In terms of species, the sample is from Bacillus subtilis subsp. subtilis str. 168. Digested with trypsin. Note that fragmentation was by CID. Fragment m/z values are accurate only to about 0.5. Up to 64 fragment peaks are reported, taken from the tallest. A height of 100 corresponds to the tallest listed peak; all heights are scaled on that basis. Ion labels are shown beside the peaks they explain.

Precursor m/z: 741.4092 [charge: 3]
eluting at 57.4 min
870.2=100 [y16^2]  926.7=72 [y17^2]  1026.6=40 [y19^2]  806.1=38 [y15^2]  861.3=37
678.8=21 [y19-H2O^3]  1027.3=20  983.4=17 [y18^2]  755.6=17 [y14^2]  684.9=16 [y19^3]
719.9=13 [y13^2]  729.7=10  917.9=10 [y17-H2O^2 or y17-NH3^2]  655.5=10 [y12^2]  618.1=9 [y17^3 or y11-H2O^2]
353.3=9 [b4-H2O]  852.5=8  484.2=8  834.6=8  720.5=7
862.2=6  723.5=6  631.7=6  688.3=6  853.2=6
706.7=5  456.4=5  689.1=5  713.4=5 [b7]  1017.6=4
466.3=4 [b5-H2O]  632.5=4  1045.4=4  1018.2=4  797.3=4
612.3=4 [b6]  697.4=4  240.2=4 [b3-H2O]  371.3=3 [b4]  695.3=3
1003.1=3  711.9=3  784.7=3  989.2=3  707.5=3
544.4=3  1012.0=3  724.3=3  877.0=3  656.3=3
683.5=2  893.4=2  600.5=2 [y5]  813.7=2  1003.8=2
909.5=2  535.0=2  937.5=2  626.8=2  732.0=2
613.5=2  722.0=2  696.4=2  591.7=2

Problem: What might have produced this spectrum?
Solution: GISLIQTAEGALTETHAILQR (prob. 0.99)

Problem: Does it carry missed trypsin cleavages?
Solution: None present.

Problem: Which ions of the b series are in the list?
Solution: b4, b6 and b7.